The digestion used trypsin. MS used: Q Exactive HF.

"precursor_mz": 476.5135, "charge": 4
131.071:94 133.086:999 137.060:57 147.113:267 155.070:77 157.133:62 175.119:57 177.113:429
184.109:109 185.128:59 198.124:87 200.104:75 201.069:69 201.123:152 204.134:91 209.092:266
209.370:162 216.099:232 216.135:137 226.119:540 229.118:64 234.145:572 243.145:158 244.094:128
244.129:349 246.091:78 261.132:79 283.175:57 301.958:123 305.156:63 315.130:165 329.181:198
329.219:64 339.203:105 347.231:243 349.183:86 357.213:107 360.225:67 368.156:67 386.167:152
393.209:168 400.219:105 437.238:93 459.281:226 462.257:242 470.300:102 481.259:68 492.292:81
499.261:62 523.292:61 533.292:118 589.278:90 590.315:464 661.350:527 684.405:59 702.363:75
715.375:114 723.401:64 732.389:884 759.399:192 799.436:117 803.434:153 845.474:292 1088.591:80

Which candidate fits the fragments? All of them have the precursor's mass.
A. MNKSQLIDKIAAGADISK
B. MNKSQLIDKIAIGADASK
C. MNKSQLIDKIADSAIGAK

Candidate A.

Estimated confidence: high
Fragment matches: y1 147.11, internal AAG 200.10, y2-H2O 216.14, y2 234.15, internal GAD 244.09, b2 246.09, internal AGAD 315.13, internal SQL 329.18, y3-H2O 329.22, y3 347.23, internal IDK 357.21, y4 462.26, internal LIDK 470.30, y5 533.29, b5 589.28, y6 590.32, y7 661.35, b6 702.36, y8 732.39, y9 845.47, y11 1088.59